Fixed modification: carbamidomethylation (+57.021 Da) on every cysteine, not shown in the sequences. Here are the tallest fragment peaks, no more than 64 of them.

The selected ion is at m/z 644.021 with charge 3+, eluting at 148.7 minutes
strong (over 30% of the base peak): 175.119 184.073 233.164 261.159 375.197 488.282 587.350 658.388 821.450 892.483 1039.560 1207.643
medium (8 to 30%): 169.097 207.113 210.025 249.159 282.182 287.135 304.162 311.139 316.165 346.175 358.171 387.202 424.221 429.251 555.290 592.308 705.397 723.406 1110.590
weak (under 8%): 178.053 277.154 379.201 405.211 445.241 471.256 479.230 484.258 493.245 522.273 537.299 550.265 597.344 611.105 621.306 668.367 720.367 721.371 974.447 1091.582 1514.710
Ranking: {"LFYLSVPAFAYAVIAER": 0.99}
PTMs: none | Calculated mass: 1929.0400 Da | Organism: Salmo salar | Measured neutral mass: 1929.041 Da | Residues whose order the peaks leave open: L1-F2, L4-V6
Peak assignments: {"internal-PA": 169.097, "y1": 175.119, "a2": 233.164, "internal-YL-CO": 249.159, "b2": 261.159, "internal-YL": 277.154, "y2-NH3": 287.135, "y2": 304.162, "internal-FY": 311.139, "internal-PAF": 316.165, "y3-NH3": 358.171, "y3": 375.197, "internal-PAFA": 387.202, "internal-AYAV": 405.211, "b3": 424.221, "y4-NH3": 471.256, "y4": 488.282, "internal-PAFAY": 550.265, "y5": 587.350, "internal-PAFAYA": 621.306, "y6": 658.388, "b6-H2O": 705.397, "b6": 723.406, "y7": 821.450, "y8": 892.483, "y9": 1039.560, "b10-H2O": 1091.582, "y10": 1110.590, "y11": 1207.643}

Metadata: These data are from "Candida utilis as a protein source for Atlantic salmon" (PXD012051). The sample was sourced from Salmo salar. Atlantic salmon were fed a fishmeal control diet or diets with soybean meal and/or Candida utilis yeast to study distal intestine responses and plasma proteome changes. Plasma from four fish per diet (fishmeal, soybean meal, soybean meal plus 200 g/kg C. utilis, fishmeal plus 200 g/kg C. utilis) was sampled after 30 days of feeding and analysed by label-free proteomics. Sample details: material: blood plasma. Protease: trypsin. The data come from Q Exactive.